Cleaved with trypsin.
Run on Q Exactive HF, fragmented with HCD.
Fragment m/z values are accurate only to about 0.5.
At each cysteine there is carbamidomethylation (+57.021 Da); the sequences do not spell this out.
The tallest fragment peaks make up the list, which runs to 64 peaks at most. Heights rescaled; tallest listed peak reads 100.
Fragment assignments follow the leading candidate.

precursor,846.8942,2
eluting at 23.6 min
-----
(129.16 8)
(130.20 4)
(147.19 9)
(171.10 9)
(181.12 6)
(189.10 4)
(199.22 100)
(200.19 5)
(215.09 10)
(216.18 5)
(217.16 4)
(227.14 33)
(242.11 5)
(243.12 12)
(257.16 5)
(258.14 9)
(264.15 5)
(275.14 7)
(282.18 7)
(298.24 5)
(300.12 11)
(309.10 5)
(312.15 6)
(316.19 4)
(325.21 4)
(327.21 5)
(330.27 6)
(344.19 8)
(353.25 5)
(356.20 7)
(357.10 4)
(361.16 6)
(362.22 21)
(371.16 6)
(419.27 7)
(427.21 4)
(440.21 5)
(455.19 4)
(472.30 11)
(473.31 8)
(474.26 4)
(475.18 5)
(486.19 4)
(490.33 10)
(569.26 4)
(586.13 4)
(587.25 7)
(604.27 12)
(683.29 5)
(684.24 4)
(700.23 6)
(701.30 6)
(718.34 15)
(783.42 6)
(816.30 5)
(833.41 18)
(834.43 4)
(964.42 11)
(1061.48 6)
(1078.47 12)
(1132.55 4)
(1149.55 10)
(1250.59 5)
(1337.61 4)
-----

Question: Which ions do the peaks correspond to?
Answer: a2 199.22, b2 227.14, y3 362.22, y7 833.41, y6 718.34, y9 1078.47, y5 604.27, y4-H2O 472.30, y8 964.42, y10 1149.55, y4 490.33, y1 147.19, y2-NH3 258.14, y1-H2O 129.16, y3-H2O 344.19, b3 356.20, y2 275.14, y11 1250.59, y7-NH3 816.30, y2-H2O 257.16, y10-NH3 1132.55, y7 13C 834.43, y12 1337.61

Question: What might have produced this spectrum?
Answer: LIESTANMDNNQSQK - confident, 99%

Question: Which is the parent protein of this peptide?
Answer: Protein phosphatase 1 regulatory subunit 12A (PPP1R12A, O14974), residues 301 to 315.

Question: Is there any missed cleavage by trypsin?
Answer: No missed sites.

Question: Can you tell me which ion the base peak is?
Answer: m/z 199.22 is labelled a2, which refers to the first 2 residues (LI), charge 1+, minus CO.